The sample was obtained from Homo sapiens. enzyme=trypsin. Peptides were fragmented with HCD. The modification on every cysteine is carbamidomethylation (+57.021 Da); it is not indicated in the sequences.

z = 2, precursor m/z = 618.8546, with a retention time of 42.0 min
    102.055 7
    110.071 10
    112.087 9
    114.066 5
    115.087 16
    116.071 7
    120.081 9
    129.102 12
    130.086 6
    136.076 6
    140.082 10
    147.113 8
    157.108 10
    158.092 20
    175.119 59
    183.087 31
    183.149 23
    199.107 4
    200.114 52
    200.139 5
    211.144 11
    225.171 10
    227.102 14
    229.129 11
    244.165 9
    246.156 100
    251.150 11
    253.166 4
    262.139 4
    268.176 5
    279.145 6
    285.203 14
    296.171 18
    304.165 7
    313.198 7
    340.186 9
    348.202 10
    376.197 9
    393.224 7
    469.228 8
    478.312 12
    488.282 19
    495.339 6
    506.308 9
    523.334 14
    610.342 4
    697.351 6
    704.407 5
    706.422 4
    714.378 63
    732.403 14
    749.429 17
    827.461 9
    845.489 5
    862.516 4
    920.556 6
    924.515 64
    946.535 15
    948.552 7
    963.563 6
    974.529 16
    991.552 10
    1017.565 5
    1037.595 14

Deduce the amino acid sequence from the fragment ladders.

For precursor m/z 618.8546 and charge 2+: neutral mass 1235.695 Da.

y ions, from the C-terminus, starting at water plus a proton (19.018):
y1 175.119: +156.101 = R
y2 246.156: +71.037 = A
y4 488.282: +242.126 = possibly E + L/I, or K + N
y6 714.378: +226.096 = possibly E + P
y7 827.461: +113.083 = L/I
y8 924.515: +97.054 = P
y9 1037.595: +113.080 = L/I
Gap from the last y ion to MH+: 199.11 = possibly A + Q

b series | from N-terminus | start H+ (1.007):
b? 200.114: +199.107 = possibly A + Q
b? 313.198: +113.084 = L/I
b? 523.334: +210.136 = possibly L/I + P
b? 749.429: +226.095 = possibly E + P
b? 862.516: +113.087 = L/I
b? 991.552: +129.036 = E
Beyond the last b ion, up to the whole peptide (MH+, less water): 227.14 = possibly A + R, or L/I + N, or Q + V

These steps get as far as [199.107]LPL[226.095]LEAR, leaving the gaps open. Read L as L or I.

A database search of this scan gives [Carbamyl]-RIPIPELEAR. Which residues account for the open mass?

199.107 = [Carbamyl]-R (calculated 199.107)
226.095 = PE (calculated 226.095)
Calculated mass 1235.699 Da; observed 1235.695 Da.

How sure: 0.99
Ions assigned: Imm-E (102.055) | Imm-R-NH3 (112.087) | y1-H2O (157.108) | y1-NH3 (158.092) | y1 (175.119) | internal-IP-CO (183.149) | internal-PE-CO (199.107) | b1 (200.114) | internal-IP (211.144) | internal-PE (227.102) | y2-NH3 (229.129) | y2 (246.156) | a2 (285.203) | b2-NH3 (296.171) | b2 (313.198) | internal-IPE (340.186) | b3-NH3 (393.224) | internal-PELE (469.228) | y4 (488.282) | a4 (495.339) | b4-NH3 (506.308) | b4 (523.334) | precursor-NH3²⁺ (610.342) | y6-NH3 (697.351) | y6 (714.378) | b6-NH3 (732.403) | b6 (749.429) | y7 (827.461) | b7-NH3 (845.489) | b7 (862.516) | y8 (924.515) | a8 (963.563) | b8-NH3 (974.529) | b8 (991.552) | y9 (1037.595)